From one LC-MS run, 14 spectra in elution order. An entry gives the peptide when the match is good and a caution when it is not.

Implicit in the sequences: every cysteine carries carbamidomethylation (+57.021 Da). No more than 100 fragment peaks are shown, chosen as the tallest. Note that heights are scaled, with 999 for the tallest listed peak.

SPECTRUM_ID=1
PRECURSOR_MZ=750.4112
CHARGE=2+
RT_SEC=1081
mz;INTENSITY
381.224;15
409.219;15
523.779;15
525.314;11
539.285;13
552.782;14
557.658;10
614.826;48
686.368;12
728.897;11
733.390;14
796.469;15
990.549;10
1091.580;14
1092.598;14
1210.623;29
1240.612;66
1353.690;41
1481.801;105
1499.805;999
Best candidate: TGLHTGHLSAAGHLK, probability 99%
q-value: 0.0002
Source protein: Zn-dependent hydrolase, glyoxalase II family (CCNA_00483, A0A0H3C6Y7)
Measured neutral mass: 1498.808 Da
Ion assignments: y5 = 525.314, y8 = 796.469, y10 = 990.549, y11 = 1091.580, y12^2 = 614.826, b4 = 409.219, b11^2 = 523.779, b13 = 1240.612, b14 = 1353.690, y12-18 = 1210.623, a4 = 381.224, parent = 1499.805

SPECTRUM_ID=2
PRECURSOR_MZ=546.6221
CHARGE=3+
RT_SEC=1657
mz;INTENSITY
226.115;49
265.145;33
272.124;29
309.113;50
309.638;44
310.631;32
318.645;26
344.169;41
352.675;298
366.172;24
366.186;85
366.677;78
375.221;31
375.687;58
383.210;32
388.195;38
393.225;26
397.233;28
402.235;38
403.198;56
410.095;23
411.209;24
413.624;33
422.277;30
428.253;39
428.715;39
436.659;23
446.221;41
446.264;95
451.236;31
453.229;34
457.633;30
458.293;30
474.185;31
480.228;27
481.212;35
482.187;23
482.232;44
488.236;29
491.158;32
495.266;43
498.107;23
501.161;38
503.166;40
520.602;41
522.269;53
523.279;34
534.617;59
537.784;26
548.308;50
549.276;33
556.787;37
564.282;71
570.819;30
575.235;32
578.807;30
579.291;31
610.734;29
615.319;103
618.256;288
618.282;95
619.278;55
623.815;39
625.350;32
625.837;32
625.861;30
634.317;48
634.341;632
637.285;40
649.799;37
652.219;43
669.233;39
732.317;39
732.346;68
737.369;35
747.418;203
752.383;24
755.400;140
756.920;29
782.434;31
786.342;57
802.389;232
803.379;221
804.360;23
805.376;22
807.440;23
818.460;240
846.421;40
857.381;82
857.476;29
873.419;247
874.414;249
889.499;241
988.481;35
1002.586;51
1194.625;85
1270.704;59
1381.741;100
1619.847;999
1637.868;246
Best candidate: QGANQHLAAISTALDK, probability 99%
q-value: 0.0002
Source protein: Glucose-6-phosphate isomerase (pgi, B8GY92)
Measured neutral mass: 1636.844 Da
Ion assignments: y3 = 375.221, y4 = 446.264, y6 = 634.341, y7 = 747.418, y8 = 818.460, y9 = 889.499, y10 = 1002.586, y13 = 1381.741, y15^2 = 755.400, b6^2 = 318.645, b9^2 = 446.221, y4-18 = 428.253, y12-18^2 = 625.350, y12-17^2 = 625.837, b5-18 = 481.212, b6-18 = 618.282, b6-18^2 = 309.638, b7-17 = 732.346, b7-18^2 = 366.186, b7-17^2 = 366.677, b8-18 = 802.389, b8-17 = 803.379, b9-18 = 873.419, b9-17 = 874.414, b13-17^2 = 623.815, b15-18^2 = 737.369, parent = 1637.868, int(HLAA) = 393.225

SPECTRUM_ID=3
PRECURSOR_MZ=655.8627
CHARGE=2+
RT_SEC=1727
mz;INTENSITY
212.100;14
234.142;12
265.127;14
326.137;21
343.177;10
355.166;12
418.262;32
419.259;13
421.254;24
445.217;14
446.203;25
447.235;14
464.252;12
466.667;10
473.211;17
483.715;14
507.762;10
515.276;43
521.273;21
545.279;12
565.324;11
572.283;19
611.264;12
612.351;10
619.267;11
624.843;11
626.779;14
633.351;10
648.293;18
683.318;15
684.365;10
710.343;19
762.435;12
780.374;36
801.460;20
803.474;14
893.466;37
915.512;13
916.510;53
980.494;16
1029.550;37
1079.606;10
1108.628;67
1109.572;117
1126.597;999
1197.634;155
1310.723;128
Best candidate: IAPNNFVHAISK, probability 99%
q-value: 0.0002
Source protein: Cytochrome P450 CypX (CCNA_00995, A0A0H3C733)
Measured neutral mass: 1309.711 Da
Ion assignments: y2 = 234.142, y4 = 418.262, y7 = 801.460, y8 = 915.512, y9 = 1029.550, y9^2 = 515.276, y10 = 1126.597, y11 = 1197.634, b8 = 893.466, b8^2 = 447.235, y10-17 = 1109.572, parent = 1310.723, int(PN) = 212.100, int(VHAI) = 421.254, int(PNNF) = 473.211, int(PNNFV) = 572.283

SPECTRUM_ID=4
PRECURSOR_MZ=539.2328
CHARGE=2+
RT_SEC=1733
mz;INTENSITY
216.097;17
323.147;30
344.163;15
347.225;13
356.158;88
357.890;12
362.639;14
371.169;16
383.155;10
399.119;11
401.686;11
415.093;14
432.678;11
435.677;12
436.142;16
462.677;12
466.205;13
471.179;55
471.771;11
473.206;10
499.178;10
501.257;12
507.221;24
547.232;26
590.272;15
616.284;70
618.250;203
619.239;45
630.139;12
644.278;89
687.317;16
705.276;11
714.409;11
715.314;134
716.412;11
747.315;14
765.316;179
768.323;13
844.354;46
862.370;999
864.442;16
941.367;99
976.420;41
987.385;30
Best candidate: TNPFFDHAE, probability 99%
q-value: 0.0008
Source protein: Bacterial ceramide synthase (bcerS, A0A0H3C8X0)
Measured neutral mass: 1076.451 Da
Ion assignments: y3 = 356.158, y4 = 471.179, y5 = 618.250, y6 = 765.316, y7 = 862.370, y8 = 976.420, b2 = 216.097, y6-18 = 747.315, y7-18 = 844.354, b6-17 = 705.276, int(PFFD) = 507.221, int(FFDH) = 547.232, int(PFFDH) = 644.278, int(PFFDHA) = 715.314

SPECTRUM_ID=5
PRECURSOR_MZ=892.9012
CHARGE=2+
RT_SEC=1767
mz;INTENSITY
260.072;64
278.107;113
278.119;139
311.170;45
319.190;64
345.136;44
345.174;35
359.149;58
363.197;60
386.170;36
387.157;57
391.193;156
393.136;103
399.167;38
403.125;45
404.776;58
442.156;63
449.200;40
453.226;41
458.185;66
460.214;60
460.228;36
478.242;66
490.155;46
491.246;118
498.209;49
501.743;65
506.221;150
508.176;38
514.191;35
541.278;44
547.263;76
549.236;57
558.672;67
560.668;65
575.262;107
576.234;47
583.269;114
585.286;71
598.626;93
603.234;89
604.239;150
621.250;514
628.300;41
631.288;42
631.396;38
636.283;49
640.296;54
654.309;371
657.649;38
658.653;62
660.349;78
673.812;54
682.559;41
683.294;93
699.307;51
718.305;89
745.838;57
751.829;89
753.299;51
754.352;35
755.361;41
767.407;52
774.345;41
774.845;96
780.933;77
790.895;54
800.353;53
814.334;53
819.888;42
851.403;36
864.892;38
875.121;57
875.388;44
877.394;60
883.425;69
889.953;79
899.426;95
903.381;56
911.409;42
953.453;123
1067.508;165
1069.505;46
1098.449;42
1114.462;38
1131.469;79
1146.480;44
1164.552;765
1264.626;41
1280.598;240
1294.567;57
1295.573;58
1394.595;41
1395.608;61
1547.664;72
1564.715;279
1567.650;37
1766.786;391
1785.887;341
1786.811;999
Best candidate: GYGLDDPNADIYGDTAK, probability 99%
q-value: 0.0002
Source protein: Porphyromonas-type peptidyl-arginine deiminase (CCNA_00211, A0A0H3C5E1)
Measured neutral mass: 1783.788 Da
Ion assignments: y5 = 491.246, y6 = 654.309, y7 = 767.407, y9 = 953.453, y10 = 1067.508, y11 = 1164.552, y12^2 = 640.296, y13 = 1394.595, y14^2 = 754.352, y15 = 1564.715, b3 = 278.119, b4 = 391.193, b5 = 506.221, b6 = 621.250, b7 = 718.305, b9 = 903.381, b12 = 1294.567, b15 = 1567.650, y12-18^2 = 631.288, y14-17^2 = 745.838, y15-17 = 1547.664, y15-17^2 = 774.345, b6-18 = 603.234, b8-18 = 814.334, b11-17 = 1114.462, a9 = 875.388, int(DDPN) = 442.156, int(YGLD) = 449.200, b12+i = 1295.573, y13+i = 1395.608

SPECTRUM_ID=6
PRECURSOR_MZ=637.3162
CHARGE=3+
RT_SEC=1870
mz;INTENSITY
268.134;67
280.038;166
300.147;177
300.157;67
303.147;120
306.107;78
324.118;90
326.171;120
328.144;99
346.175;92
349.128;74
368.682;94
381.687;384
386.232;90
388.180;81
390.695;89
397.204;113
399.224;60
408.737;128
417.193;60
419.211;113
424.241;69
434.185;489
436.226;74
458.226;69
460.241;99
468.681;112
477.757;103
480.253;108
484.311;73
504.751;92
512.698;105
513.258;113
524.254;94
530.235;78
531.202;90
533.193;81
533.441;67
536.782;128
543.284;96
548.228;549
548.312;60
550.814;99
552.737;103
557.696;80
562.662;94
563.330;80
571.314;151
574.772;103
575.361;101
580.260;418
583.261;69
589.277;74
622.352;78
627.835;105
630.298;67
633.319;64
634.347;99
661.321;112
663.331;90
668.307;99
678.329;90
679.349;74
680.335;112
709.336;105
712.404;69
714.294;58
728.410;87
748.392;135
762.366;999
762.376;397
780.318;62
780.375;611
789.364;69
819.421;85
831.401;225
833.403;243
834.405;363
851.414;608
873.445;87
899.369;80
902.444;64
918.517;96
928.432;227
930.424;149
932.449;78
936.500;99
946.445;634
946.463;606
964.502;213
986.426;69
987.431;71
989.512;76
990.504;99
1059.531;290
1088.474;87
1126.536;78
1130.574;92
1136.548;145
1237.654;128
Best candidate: HHAAYVTALN(+0.98)GLLNGDDK, probability 98%
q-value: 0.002
Source protein: Superoxide dismutase (CCNA_03672, A0A0H3CDZ7)
Measured neutral mass: 1908.927 Da
Ion assignments: y4 = 434.185, y5 = 548.228, y6 = 661.321, y9 = 946.445, y10 = 1059.531, y11 = 1130.574, b4 = 417.193, b5 = 580.260, b7 = 780.375, b7^2 = 390.695, b8 = 851.414, b9 = 964.502, b11 = 1136.548, y5-17 = 531.202, y9-18 = 928.432, b7-18 = 762.366, b7-18^2 = 381.687, b8-18 = 833.403, a9 = 936.500, int(ALN(+0.98)) = 300.157, int(LN(+0.98)GL) = 399.224

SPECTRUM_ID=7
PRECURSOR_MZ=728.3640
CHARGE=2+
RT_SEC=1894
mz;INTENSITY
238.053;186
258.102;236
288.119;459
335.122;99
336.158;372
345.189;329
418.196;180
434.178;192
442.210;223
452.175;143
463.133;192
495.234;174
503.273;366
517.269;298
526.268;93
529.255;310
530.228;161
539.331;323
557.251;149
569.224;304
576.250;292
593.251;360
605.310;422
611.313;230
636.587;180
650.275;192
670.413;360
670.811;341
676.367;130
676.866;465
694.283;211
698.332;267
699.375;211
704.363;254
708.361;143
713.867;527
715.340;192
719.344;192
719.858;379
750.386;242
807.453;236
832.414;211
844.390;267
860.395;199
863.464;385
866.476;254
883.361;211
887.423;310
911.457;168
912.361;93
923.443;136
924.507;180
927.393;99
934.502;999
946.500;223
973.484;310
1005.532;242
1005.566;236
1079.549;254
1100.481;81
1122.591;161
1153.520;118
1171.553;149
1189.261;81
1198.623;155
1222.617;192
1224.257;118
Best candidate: AYTDAAGNYIGAIR, probability 50%; else AYTDAAGNYIGALR, probability 50%
Mass alone cannot separate the I and L versions.
Measured neutral mass: 1454.713 Da
Ion assignments (best match): y8 = 863.464, y9 = 934.502, y10 = 1005.532, y10^2 = 503.273, y12^2 = 611.313, b3 = 336.158, b6 = 593.251, b7 = 650.275, b9 = 927.393, parent-18^2 = 719.344, parent-17^2 = 719.858

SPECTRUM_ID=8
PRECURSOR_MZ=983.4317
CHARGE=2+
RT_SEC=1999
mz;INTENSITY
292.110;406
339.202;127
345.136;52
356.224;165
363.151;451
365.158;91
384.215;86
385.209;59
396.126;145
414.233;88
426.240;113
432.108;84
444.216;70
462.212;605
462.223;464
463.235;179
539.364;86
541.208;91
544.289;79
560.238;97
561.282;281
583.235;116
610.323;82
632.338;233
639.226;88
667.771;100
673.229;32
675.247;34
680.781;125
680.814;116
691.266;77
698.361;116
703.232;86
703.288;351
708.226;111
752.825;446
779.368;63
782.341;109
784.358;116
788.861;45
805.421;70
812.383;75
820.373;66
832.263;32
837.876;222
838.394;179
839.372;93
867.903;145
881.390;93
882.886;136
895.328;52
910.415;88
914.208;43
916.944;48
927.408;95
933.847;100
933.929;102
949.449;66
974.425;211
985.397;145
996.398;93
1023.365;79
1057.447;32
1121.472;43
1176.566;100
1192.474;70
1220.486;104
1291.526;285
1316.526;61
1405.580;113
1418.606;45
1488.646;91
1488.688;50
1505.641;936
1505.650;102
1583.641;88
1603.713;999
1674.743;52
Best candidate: AAAGLPESDDEYDAVVASGE, probability 90%
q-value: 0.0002
Source protein: Aspartokinase (CCNA_00886, A0A0H3C6R1)
Measured neutral mass: 1964.849 Da
Ion assignments: y3 = 292.110, y4 = 363.151, y5 = 462.223, y6 = 561.282, y7 = 632.338, y9 = 910.415, b7 = 610.323, b9 = 812.383, b10 = 927.408, b14 = 1405.580, b16 = 1603.713, b17 = 1674.743, y4-18 = 345.136, y5-18 = 444.216, b13-18 = 1316.526, parent-18^2 = 974.425, int(AGLP) = 339.202, int(DAVV) = 385.209, int(PESDDE) = 673.229

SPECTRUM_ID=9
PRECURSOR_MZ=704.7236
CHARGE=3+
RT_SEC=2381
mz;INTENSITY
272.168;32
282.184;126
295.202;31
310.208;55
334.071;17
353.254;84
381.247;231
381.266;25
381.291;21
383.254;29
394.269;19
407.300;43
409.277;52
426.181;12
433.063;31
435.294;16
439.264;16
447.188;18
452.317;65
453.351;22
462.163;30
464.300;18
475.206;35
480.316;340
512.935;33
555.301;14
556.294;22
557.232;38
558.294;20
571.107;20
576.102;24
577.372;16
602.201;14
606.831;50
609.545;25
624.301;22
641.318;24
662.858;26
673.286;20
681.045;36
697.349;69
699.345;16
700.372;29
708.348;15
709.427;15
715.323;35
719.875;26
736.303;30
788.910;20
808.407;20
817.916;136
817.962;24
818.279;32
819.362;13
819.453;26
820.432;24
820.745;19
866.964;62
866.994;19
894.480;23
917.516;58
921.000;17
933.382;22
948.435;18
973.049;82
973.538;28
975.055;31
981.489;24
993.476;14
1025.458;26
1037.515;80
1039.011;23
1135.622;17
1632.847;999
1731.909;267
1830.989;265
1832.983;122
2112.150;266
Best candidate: APLVVPPDYALRPPAPGEPR, probability 75%; else something unlisted, probability 25%
Measured neutral mass: 2111.149 Da
Ion assignments: y2 = 272.168, y8 = 820.432, y13^2 = 719.875, y15 = 1632.847, y16 = 1731.909, y17 = 1830.989, y19^3 = 681.045, b3 = 282.184, b4 = 381.247, b5 = 480.316, b6 = 577.372, b18^2 = 921.000, y15-17^2 = 808.407, b16-17^2 = 819.453, a4 = 353.254, parent = 2112.150, int(PDYA) = 447.188, int(LRPP) = 464.300

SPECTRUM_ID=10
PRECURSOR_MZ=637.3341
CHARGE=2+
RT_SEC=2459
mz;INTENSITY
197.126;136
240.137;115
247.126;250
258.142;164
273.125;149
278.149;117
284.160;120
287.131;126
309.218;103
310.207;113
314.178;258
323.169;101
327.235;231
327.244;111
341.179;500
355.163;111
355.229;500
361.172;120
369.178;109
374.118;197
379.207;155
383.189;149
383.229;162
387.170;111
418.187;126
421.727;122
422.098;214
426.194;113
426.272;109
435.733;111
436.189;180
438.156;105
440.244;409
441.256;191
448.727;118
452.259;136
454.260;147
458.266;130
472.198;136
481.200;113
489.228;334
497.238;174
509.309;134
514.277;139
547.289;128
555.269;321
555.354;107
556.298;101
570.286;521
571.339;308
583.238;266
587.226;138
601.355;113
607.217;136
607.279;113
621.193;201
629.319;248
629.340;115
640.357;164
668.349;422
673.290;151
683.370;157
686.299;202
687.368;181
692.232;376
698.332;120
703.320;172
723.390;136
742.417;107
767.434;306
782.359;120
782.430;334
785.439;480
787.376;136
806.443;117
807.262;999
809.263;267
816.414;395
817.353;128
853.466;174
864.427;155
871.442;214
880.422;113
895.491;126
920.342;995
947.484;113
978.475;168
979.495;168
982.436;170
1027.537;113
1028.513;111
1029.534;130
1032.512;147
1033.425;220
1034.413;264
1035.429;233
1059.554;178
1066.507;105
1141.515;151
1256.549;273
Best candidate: GVTTVLDVGANVE, probability 99%
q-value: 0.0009
Source protein: Phosphate acyltransferase (plsX, Q9A8I5)
Measured neutral mass: 1272.654 Da
Ion assignments: y2 = 247.126, y3 = 361.172, y5 = 489.228, y7 = 703.320, y8 = 816.414, b3 = 258.142, b5 = 458.266, b6 = 571.339, b8 = 785.439, b11 = 1027.537, y5-17 = 472.198, y6-18 = 570.286, y7-17 = 686.299, b3-18 = 240.137, b4-18 = 341.179, b5-18 = 440.244, b7-18 = 668.349, b8-18 = 767.434, b10-18 = 895.491

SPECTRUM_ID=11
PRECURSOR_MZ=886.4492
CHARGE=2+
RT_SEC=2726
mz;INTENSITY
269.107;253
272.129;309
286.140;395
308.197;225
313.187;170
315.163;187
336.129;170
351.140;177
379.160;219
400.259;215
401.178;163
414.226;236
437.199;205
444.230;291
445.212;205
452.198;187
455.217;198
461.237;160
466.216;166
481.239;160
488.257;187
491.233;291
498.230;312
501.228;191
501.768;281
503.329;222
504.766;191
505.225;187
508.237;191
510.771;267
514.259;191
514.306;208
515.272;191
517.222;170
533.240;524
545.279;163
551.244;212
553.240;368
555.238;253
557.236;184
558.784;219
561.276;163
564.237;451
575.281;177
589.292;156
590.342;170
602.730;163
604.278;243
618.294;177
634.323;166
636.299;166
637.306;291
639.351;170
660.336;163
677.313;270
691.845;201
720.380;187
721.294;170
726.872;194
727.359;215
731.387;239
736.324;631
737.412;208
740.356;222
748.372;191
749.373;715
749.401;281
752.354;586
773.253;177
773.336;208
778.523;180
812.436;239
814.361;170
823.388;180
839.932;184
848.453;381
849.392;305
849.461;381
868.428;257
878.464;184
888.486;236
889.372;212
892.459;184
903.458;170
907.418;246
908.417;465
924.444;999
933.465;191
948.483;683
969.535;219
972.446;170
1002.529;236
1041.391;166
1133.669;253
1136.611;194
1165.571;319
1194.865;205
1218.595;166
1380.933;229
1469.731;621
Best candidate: AYTTAQLVTAYTNANLG, probability 99%
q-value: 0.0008
Source protein: S-layer protein (rsaA, P35828)
Measured neutral mass: 1770.884 Da
Ion assignments: y6 = 589.292, y7 = 752.354, y8 = 823.388, y9 = 924.444, y11 = 1136.611, b4 = 437.199, b5 = 508.237, b6 = 636.299, b7 = 749.373, b8 = 848.453, b14 = 1469.731, y3-17 = 286.140, y9-17 = 907.418, b6-18 = 618.294, b10-18 = 1002.529, b11-18 = 1165.571, int(AQL) = 313.187, int(YTN) = 379.160, int(TNAN) = 401.178, b8+i = 849.461

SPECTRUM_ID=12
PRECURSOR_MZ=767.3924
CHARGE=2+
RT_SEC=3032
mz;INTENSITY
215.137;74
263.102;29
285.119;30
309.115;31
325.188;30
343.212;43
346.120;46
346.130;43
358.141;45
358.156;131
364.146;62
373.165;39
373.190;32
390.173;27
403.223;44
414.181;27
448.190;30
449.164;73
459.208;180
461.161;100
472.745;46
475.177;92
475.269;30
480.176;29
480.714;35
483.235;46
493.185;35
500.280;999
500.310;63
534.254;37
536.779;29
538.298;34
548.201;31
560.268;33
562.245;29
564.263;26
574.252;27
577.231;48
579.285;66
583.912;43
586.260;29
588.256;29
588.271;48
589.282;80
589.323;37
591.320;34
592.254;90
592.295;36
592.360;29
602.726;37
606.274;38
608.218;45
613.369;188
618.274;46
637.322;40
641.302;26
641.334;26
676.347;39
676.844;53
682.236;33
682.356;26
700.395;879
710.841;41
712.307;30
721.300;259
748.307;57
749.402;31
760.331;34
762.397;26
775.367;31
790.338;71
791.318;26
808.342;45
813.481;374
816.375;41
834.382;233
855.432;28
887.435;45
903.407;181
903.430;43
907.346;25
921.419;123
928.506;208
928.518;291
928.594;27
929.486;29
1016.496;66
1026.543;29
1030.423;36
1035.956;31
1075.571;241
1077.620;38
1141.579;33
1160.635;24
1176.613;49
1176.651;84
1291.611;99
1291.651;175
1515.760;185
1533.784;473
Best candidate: LEDTFDISIPLDR, probability 99%
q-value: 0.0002
Source protein: Probable acyl carrier protein CCNA_01221 (CCNA_01221, A0A0H3C7L7)
Measured neutral mass: 1532.770 Da
Ion assignments: y3 = 403.223, y4 = 500.280, y5 = 613.369, y6 = 700.395, y7 = 813.481, y8 = 928.506, y9 = 1075.571, y9^2 = 538.298, y10 = 1176.613, y11 = 1291.651, y12^2 = 710.841, b3 = 358.156, b4 = 459.208, b5 = 606.274, b6 = 721.300, b7 = 834.382, b8 = 921.419, y11-18^2 = 637.322, b5-18 = 588.271, b7-18 = 816.375, b8-18 = 903.407, b9-18 = 1016.496, a2 = 215.137, int(FD) = 263.102, int(EDT) = 346.120, int(DTF) = 364.146

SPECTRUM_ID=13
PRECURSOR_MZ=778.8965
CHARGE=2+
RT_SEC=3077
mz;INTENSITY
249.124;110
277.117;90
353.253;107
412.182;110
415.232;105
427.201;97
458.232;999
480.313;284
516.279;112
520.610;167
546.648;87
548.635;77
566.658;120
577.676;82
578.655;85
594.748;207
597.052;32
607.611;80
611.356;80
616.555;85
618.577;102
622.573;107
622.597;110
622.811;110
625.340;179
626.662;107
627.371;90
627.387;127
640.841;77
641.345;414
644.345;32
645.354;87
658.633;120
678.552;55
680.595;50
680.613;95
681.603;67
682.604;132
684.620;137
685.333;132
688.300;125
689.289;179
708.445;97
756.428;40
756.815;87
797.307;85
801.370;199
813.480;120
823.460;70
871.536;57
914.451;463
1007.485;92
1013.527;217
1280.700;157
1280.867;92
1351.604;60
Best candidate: EFPAVVLLDDPRAD, probability 80%; else something unlisted, probability 20%
Measured neutral mass: 1555.778 Da
Ion assignments: y4 = 458.232, y6 = 688.300, y7 = 801.370, y8 = 914.451, y9 = 1013.527, y12 = 1280.700, y12^2 = 640.841, b2 = 277.117, b7 = 756.428, b4-18 = 427.201, b6-18 = 625.340, a2 = 249.124, int(FPAV) = 415.232, int(PAVVL) = 480.313

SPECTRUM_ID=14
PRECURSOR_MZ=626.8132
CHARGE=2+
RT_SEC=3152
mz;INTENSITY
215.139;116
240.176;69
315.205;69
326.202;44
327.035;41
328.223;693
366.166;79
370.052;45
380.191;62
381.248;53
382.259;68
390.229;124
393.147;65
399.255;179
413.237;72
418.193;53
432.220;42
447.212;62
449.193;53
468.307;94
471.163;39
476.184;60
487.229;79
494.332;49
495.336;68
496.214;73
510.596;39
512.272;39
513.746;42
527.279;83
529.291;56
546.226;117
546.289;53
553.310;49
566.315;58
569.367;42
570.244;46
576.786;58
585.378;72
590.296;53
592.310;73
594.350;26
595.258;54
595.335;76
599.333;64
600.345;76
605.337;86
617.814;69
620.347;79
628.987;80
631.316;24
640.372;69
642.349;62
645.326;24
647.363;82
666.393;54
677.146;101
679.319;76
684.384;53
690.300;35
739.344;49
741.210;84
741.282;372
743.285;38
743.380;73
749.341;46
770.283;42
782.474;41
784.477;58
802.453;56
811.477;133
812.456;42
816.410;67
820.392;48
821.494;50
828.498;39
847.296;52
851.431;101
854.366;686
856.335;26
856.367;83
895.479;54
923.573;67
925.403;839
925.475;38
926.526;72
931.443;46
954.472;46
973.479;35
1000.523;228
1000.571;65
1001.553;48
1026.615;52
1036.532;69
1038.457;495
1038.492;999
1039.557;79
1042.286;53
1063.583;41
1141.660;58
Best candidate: not identified
Measured neutral mass: 1251.612 Da

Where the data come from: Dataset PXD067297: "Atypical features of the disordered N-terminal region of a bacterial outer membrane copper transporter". The biological material was derived from Caulobacter vibrioides NA1000. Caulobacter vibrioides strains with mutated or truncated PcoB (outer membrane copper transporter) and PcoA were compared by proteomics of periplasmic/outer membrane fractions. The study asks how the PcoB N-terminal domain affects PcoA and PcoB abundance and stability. Experimental condition: strain: NA1000; medium: PYE. The proteins had been digested by trypsin. Data acquired on timsTOF Pro.